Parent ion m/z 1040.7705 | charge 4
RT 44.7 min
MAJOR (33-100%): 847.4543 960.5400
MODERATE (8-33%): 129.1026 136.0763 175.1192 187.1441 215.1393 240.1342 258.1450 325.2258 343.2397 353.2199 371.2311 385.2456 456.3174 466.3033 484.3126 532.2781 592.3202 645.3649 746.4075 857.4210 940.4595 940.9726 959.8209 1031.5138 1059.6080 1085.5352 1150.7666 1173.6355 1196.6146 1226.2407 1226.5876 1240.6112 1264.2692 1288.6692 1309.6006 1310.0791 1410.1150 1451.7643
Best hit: VGTIITATGYDEFDATKKEEYGYGVYDNVITTLEVER
Match confidence: high, 90%
Calculated mass: 4159.0161 Da
Backbone bonds with an ion: 14 of 36
Species: Methanococcus maripaludis
Residues the ladder does not order: V1-T3, T6-E20, Y21-V25, E34-E36
Fragment matches: 129.1026 = a2; 136.0763 = Y immonium; 175.1192 = y1; 187.1441 = int TI-CO; 215.1393 = int TI; 240.1342 = b3-H2O; 258.1450 = b3; 353.2199 = b4-H2O; 371.2311 = b4; 385.2456 = int GTII; 456.3174 = a5; 466.3033 = b5-H2O; 484.3126 = b5; 532.2781 = y4; 645.3649 = y5; 746.4075 = y6; 847.4543 = y7; 960.5400 = y8; 1059.6080 = y9; 1085.5352 = b20(2+); 1173.6355 = y10; 1226.2407 = y32(3+); 1288.6692 = y11; 1451.7643 = y12

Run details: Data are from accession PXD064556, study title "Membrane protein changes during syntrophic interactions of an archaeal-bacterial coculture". The study's record names Nitratidesulfovibrio vulgaris str. Hildenborough and Methanococcus maripaludis S2. Experimental condition: treatment: monoculture; material: whole cells; medium: CCMA medium, anaerobic, 37 °C; time: stationary phase. Digestion: trypsin. Instrument = Orbitrap Exploris 480; fragmentation = HCD.